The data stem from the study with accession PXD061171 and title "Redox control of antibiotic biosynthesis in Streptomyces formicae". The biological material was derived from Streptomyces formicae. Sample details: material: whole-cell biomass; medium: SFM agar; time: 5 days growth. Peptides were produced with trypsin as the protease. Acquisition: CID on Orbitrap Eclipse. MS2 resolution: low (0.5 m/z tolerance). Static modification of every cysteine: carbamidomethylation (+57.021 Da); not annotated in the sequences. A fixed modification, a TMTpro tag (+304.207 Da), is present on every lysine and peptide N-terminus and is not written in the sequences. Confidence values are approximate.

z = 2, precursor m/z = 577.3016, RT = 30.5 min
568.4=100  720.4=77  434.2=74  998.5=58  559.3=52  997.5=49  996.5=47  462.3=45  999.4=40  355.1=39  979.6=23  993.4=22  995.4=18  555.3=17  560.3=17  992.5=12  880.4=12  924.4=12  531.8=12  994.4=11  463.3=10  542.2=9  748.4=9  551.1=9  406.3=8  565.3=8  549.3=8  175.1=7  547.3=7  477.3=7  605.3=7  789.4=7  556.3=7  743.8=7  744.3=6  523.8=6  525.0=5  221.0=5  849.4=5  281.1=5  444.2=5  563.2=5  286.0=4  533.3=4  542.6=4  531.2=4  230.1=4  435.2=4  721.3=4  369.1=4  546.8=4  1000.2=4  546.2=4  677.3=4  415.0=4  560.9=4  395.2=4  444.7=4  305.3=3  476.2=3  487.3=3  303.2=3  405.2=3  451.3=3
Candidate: TAQDCVR, confident, 99%
Calculated mass: 1152.5882 Da
Intensity explained: 36%
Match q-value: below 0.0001
Protein: PAC domain-containing protein (KY5_7695c, A0A291QMM5)
Protein positions: 444-450
Precursor neutral mass: 1152.589 Da
Stretches of unproven order: none
Marked peaks:
y1: 175.1
b1: 406.3
y3: 434.2
y3 iso1: 435.2
b2: 477.3
y4-H2O: 531.2
y4: 549.3
precursor-H2O++: 568.4
b3: 605.3
y5: 677.3
b4: 720.4
b4 iso1: 721.3
y6: 748.4
b5: 880.4
b6: 979.6